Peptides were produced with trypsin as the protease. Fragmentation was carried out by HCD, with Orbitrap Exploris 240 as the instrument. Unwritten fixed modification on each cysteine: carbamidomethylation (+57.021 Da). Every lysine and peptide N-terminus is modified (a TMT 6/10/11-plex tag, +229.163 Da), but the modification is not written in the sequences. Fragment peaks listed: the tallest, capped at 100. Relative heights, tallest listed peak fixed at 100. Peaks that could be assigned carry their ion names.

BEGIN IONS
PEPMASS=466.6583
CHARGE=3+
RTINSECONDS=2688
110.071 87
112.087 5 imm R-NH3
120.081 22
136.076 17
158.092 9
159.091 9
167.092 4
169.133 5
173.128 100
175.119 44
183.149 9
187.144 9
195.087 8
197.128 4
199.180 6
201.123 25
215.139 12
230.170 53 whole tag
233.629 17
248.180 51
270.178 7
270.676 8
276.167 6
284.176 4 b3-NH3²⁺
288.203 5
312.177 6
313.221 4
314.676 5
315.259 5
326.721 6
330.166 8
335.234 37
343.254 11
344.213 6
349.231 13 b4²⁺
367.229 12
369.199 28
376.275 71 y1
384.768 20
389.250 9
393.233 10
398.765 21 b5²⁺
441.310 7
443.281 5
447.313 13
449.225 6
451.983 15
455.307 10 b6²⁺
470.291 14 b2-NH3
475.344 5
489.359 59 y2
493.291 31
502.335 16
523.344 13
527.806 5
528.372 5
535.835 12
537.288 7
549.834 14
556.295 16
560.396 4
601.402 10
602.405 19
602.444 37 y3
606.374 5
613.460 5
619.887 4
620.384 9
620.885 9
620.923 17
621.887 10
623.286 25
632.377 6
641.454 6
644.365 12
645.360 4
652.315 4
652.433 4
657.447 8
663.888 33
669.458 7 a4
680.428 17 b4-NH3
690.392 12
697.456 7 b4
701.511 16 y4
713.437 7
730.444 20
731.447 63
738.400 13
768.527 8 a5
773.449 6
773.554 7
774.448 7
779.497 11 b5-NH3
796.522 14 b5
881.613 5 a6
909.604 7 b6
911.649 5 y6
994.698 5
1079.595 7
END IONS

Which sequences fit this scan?
RTPIVIIK, probability 99%

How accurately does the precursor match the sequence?
Using the theoretical m/z of 466.6585, one obtains an error of -0.3 ppm.

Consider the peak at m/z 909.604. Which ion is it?
Ion b6 is the peak at m/z 909.604: the first 6 residues (RTPIVI), charge 1+.

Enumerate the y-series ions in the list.
y1, y2, y3, y4 and y6.

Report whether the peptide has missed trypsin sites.
Yes, 1; the enzyme did not cut after R1.